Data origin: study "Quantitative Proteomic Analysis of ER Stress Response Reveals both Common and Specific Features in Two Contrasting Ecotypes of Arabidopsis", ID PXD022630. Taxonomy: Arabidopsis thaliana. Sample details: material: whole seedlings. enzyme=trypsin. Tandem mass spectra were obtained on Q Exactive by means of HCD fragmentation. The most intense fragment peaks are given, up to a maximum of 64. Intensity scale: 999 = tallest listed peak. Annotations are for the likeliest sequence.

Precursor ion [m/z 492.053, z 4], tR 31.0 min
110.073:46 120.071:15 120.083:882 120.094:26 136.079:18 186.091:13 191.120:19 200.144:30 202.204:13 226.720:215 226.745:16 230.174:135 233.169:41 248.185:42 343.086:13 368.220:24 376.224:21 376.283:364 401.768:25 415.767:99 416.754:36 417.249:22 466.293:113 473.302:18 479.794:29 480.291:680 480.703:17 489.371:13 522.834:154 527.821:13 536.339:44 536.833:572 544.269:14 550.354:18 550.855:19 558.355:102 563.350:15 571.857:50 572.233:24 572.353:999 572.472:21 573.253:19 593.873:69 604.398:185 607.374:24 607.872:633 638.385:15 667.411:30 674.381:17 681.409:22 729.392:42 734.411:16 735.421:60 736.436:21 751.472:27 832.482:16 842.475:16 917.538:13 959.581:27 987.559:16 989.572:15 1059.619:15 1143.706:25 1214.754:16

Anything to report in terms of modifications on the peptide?
Yes, record a TMT 6/10/11-plex tag on the N-terminus, a TMT 6/10/11-plex tag on K1 and a TMT 6/10/11-plex tag on K11.

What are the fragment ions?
[(376.283, "y1 +K[TMT6plex]"), (604.398, "y3 +LD"), (751.472, "y4 +F"), (415.767, "b3^2+ +[TMT6plex]-K[TMT6plex]NE"), (959.581, "b4 +E"), (480.291, "b4^2+"), (536.833, "b5^2+ +I"), (1143.706, "b6 +A"), (572.353, "b6^2+"), (607.872, "b7^2+ +A"), (681.409, "b8^2+ +F"), (473.302, "y2-H2O"), (563.350, "b6-H2O^2+"), (120.083, "imm. F"), (230.174, "tag ion")]

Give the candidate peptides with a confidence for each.
1) [TMT6plex]-K[TMT6plex]NEEIAAFLDK[TMT6plex]: near certain

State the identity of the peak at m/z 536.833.
The peak at m/z 536.833 is the ion b5^2+, which here means the first 5 residues (KNEEI), charge 2+.

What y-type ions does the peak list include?
y1, y3 and y4.